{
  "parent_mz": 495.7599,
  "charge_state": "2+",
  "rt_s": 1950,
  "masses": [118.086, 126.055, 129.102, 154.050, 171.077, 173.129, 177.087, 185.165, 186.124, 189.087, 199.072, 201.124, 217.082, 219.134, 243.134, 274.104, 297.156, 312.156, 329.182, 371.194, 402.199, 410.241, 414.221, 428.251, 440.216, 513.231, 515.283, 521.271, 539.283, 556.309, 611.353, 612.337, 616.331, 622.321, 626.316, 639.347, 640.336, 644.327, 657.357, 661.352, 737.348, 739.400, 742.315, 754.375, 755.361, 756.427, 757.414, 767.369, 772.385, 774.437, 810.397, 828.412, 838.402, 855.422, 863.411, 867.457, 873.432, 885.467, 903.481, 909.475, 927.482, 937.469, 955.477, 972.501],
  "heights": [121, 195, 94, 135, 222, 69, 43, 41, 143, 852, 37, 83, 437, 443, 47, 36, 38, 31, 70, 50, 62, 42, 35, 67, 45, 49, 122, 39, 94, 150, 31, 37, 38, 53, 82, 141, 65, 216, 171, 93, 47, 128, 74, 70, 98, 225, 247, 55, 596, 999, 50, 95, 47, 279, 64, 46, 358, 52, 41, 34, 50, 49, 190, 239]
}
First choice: SEGKLEQTV
Reliability: almost certain
Modified residues: none | Chemical formula: C41H71N11O17 | Monoisotopic mass: 989.5029 Da | Cleavages seen: 8 of 8 | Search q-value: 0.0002 | From protein: Peroxynitrite isomerase THAP4 (THAP4, Q8WY91) | Location: 547-555 | Organism: Homo sapiens | Observed mass: 989.505 Da
Peak labels: y1+ = 118.086, GK internal = 186.124, a2+ = 189.087, b2-H2O+ = 199.072, y2-H2O+ = 201.124, b2+ = 217.082, y2+ = 219.134, LE internal = 243.134, b3+ = 274.104, y3-H2O+ = 329.182, LEQ internal = 371.194, b4+ = 402.199, EGKL internal = 428.251, b5+ = 515.283, a6+ = 616.331, b6-H2O+ = 626.316, b6+ = 644.327, b7-H2O+ = 754.375, b7-NH3+ = 755.361, y7-H2O+ = 756.427, y7-NH3+ = 757.414, b7+ = 772.385, y7+ = 774.437, b8-H2O+ = 855.422, b8+ = 873.432, y8-H2O+ = 885.467, y8+ = 903.481

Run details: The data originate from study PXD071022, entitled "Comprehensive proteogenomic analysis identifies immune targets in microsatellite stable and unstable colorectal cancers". The material is from Homo sapiens. Experimental condition: material: primary tumor tissue (large intestine); clinical group: mucinous adenocarcinoma; extract: HLA class I peptides (W6/32 immunoprecipitation). No protease was added before measurement. MS/MS acquired on Orbitrap Ascend.